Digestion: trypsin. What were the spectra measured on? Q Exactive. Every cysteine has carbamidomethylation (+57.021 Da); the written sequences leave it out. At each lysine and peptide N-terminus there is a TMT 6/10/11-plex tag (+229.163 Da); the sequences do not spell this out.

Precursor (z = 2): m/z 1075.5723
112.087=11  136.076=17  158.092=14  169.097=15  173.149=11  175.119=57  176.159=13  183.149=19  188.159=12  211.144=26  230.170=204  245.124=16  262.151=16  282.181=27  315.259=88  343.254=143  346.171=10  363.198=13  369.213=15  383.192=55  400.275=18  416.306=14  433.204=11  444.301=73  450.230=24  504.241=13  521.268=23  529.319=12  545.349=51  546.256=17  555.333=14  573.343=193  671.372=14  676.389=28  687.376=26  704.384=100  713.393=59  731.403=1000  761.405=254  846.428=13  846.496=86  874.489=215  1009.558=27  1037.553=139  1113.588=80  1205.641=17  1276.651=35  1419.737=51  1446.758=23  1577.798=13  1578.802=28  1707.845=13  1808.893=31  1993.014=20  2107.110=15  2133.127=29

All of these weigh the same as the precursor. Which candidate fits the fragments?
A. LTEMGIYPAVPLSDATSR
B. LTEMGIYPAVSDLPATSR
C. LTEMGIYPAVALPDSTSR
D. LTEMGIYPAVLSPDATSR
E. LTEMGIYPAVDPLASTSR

E fits best. Compare the matched b and y ions: 16 for A, 16 for B, 17 for C, 16 for D and 20 for E.

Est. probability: 99%
Annotation: 112.087 -> imm(R-17), 136.076 -> imm(Y), 158.092 -> y1-17, 169.097 -> internal-PA, 175.119 -> y1, 183.149 -> internal-PL-28, 211.144 -> internal-PL, 230.170 -> tag ion, 245.124 -> y2-17, 262.151 -> y2, 282.181 -> internal-PLA, 315.259 -> a1, 343.254 -> b1, 346.171 -> y3-17, 363.198 -> y3, 369.213 -> internal-PLAS, 383.192 -> internal-PAVD, 416.306 -> a2, 433.204 -> y4-17, 444.301 -> b2, 450.230 -> y4, 504.241 -> y5-17, 521.268 -> y5, 545.349 -> a3, 555.333 -> b3-18, 573.343 -> b3, 676.389 -> a4, 704.384 -> b4, 713.393 -> y7-18, 731.403 -> y7, 761.405 -> b5, 846.428 -> y8, 846.496 -> a6, 874.489 -> b6, 1009.558 -> a7, 1037.553 -> b7, 1113.588 -> y11, 1205.641 -> b9, 1276.651 -> y12, 1419.737 -> b11, 1446.758 -> y14, 1577.798 -> y15